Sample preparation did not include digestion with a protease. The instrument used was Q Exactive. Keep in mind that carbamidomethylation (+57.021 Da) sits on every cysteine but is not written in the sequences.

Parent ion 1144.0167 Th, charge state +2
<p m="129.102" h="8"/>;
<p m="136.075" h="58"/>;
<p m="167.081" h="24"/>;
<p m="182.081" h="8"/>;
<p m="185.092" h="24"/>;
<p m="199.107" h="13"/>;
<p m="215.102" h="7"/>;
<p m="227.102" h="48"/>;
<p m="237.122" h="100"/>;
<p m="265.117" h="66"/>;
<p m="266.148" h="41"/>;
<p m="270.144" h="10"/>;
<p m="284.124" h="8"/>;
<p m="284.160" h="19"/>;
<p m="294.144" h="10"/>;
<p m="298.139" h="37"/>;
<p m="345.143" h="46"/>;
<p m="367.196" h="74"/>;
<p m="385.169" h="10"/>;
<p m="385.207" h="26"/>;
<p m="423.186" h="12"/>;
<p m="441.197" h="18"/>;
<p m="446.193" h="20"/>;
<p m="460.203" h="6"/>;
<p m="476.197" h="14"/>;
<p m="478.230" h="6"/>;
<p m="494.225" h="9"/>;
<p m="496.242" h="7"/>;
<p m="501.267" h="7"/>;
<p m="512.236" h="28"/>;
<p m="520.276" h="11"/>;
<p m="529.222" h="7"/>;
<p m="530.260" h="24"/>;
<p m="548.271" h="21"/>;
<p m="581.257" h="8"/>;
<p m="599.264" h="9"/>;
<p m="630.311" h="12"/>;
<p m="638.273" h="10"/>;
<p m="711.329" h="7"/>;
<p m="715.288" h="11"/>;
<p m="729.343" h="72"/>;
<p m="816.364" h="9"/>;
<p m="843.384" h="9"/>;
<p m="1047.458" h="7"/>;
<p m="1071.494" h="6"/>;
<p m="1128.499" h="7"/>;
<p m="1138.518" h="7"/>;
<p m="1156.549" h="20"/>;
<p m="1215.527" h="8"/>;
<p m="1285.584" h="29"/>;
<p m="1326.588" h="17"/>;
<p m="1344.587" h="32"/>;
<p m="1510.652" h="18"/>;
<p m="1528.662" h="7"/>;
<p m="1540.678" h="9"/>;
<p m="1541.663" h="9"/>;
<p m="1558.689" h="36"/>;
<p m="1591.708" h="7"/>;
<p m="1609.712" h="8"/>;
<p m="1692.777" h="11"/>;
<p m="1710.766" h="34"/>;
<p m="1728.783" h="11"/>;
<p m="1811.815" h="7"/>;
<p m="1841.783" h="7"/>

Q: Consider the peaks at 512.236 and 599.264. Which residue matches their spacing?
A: Gap of 87.028 observed, consistent with residue mass 87.032 for serine (S).

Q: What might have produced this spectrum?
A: {"(ac)-ATPEASGSGEKVEGSEPSVTYY": 0.99}

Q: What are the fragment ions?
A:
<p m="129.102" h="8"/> unassigned;
<p m="136.075" h="58"/> Imm-Y;
<p m="167.081" h="24"/> unassigned;
<p m="182.081" h="8"/> y1;
<p m="185.092" h="24"/> unassigned;
<p m="199.107" h="13"/> unassigned;
<p m="215.102" h="7"/> b2;
<p m="227.102" h="48"/> unassigned;
<p m="237.122" h="100"/> unassigned;
<p m="265.117" h="66"/> unassigned;
<p m="266.148" h="41"/> unassigned;
<p m="270.144" h="10"/> unassigned;
<p m="284.124" h="8"/> unassigned;
<p m="284.160" h="19"/> a3;
<p m="294.144" h="10"/> b3-H2O;
<p m="298.139" h="37"/> internal PEA;
<p m="345.143" h="46"/> y2;
<p m="367.196" h="74"/> unassigned;
<p m="385.169" h="10"/> internal PEAS;
<p m="385.207" h="26"/> internal PSVT;
<p m="423.186" h="12"/> b4-H2O;
<p m="441.197" h="18"/> b4;
<p m="446.193" h="20"/> y3;
<p m="460.203" h="6"/> unassigned;
<p m="476.197" h="14"/> unassigned;
<p m="478.230" h="6"/> unassigned;
<p m="494.225" h="9"/> b5-H2O;
<p m="496.242" h="7"/> unassigned;
<p m="501.267" h="7"/> unassigned;
<p m="512.236" h="28"/> b5;
<p m="520.276" h="11"/> unassigned;
<p m="529.222" h="7"/> internal PEASGS;
<p m="530.260" h="24"/> unassigned;
<p m="548.271" h="21"/> internal PSVTY;
<p m="581.257" h="8"/> b6-H2O;
<p m="599.264" h="9"/> b6;
<p m="630.311" h="12"/> unassigned;
<p m="638.273" h="10"/> b7-H2O;
<p m="711.329" h="7"/> y6-H2O;
<p m="715.288" h="11"/> unassigned;
<p m="729.343" h="72"/> y6;
<p m="816.364" h="9"/> y15++;
<p m="843.384" h="9"/> unassigned;
<p m="1047.458" h="7"/> unassigned;
<p m="1071.494" h="6"/> unassigned;
<p m="1128.499" h="7"/> unassigned;
<p m="1138.518" h="7"/> b12-H2O;
<p m="1156.549" h="20"/> b12;
<p m="1215.527" h="8"/> unassigned;
<p m="1285.584" h="29"/> b13;
<p m="1326.588" h="17"/> unassigned;
<p m="1344.587" h="32"/> unassigned;
<p m="1510.652" h="18"/> unassigned;
<p m="1528.662" h="7"/> unassigned;
<p m="1540.678" h="9"/> b16-H2O;
<p m="1541.663" h="9"/> b16-NH3;
<p m="1558.689" h="36"/> b16;
<p m="1591.708" h="7"/> unassigned;
<p m="1609.712" h="8"/> unassigned;
<p m="1692.777" h="11"/> unassigned;
<p m="1710.766" h="34"/> unassigned;
<p m="1728.783" h="11"/> unassigned;
<p m="1811.815" h="7"/> unassigned;
<p m="1841.783" h="7"/> unassigned

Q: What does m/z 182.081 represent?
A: The peak at m/z 182.081 belongs to y1, i.e. the last residue (Y), charge 1+.

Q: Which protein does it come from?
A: Cytochrome b5 type B (Cyb5b, Q9CQX2), residues 2 to 23.